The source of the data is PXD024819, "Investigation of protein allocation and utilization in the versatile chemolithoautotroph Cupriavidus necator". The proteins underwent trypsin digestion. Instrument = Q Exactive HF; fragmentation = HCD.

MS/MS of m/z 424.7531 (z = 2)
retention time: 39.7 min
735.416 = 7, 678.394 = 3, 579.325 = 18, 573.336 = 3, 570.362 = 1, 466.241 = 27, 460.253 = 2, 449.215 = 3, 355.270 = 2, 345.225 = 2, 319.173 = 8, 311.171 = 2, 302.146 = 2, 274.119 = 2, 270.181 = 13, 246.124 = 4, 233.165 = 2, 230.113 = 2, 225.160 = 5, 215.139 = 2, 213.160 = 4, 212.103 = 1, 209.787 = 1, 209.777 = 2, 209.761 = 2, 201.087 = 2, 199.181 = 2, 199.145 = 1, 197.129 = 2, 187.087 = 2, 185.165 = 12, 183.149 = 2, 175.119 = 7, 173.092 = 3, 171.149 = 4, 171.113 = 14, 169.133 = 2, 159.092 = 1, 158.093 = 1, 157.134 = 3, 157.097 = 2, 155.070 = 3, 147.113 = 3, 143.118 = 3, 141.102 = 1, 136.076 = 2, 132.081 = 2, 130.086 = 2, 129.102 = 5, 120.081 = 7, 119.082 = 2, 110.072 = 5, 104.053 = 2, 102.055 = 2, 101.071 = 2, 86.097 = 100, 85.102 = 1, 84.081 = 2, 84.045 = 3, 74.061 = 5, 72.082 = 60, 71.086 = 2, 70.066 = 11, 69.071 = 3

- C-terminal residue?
  The residue is arginine (R).

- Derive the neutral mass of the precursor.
  847.492 Da; that is (m/z − 1.00728) times 2.

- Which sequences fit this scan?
    IGVIFGSR: 99%

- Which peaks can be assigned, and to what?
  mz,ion
86.097,imm. L/I
72.082,imm. V
466.241,y4
579.325,y5
171.113,b2
270.181,b3
185.165,int VI-CO
319.173,y3
735.416,y7
120.081,imm. F
175.119,y1
129.102,int GV-CO
213.160,int VI
143.118,a2
678.394,y6
449.215,y4-NH3
157.097,int GV
302.146,y3-NH3
158.093,y1-NH3